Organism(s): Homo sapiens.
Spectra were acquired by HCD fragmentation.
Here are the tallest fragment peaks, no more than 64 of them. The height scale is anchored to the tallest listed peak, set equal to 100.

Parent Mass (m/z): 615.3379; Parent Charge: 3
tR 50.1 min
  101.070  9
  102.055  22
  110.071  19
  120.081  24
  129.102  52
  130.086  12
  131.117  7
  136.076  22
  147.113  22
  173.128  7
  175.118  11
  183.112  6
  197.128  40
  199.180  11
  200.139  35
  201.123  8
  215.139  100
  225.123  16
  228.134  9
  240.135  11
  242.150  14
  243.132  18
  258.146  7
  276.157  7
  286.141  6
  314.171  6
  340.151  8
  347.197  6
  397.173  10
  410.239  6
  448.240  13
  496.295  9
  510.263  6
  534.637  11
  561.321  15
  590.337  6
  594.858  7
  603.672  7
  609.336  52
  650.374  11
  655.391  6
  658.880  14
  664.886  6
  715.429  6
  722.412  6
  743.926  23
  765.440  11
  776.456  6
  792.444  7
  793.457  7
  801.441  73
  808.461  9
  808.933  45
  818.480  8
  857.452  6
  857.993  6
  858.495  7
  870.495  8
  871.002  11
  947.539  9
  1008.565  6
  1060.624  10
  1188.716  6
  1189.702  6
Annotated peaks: 147.113 y1, 276.157 y2, 347.197 y3, 448.240 y4, 561.321 y5, 658.880 y11++, 715.429 y12++, 743.926 y13++, 801.441 y14++, 857.993 y15++, 243.132 b2, 129.102 y1-H2O, 130.086 y1-NH3, 258.146 y2-H2O, 650.374 y11-NH3++, 792.444 y14-H2O++, 225.123 b2-H2O, 340.151 b3-H2O, 397.173 b4-H2O, 510.263 b5-H2O, 102.055 a1, 215.139 a2, 609.336 parent-H2O+++, 242.150 internal LQ, 286.141 internal IDG, 101.070 immonium Q, 858.495 y15++ 13C
Likeliest peptide: EIDGLQKLEEKLTAEK (0.99)
Elemental formula: C80H138N20O29
Error: -1.1 ppm
Share of listed intensity explained: 56%
Order taken from the database: Q6-K11